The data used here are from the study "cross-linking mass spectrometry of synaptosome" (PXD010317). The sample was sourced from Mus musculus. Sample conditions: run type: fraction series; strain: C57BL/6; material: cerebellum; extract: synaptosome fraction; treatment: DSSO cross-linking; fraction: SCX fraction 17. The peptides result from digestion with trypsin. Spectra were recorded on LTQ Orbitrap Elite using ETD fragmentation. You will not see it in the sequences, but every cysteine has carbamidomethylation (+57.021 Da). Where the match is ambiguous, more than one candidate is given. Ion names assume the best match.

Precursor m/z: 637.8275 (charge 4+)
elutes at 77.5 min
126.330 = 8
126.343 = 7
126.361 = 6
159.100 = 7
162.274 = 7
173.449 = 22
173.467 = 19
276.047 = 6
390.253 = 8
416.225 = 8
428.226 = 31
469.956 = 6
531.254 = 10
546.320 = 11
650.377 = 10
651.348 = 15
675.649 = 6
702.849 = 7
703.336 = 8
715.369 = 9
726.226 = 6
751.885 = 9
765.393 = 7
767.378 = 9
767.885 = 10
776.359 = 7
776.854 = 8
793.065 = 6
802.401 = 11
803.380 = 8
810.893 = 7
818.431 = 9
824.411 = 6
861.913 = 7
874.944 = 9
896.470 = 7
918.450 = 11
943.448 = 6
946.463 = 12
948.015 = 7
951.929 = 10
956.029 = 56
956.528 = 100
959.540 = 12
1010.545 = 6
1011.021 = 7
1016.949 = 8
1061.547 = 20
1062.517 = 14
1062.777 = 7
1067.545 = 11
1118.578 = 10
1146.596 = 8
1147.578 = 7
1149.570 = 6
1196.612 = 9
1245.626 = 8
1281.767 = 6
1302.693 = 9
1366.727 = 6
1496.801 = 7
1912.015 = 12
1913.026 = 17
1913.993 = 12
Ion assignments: 416.225 [z4], 531.254 [z5], 715.369 [z7], 802.401 [z8], 651.348 [z12++], 1061.547 [z19++], 428.226 [c4], 959.540 [c9], 702.849 [c12++], 767.378 [c13++], 1067.545 [c19++], 1302.693 [z12+H], 767.885 [c13++ 13C]
Plausible peptides:
1) QQGPIPIAHCERETISAIDTSPK - 90%
Molecular formula: C108H178N32O37S
Calculated mass: 2547.2751 Da
Precursor error: +2.3 ppm
Explained intensity: 22%
Backbone bonds with an ion: 9 of 22
From protein: Protein shisa-6 (Shisa6, Q3UH99)
Location: 227-249
Species: Mus musculus
Neutral mass: 2547.281 Da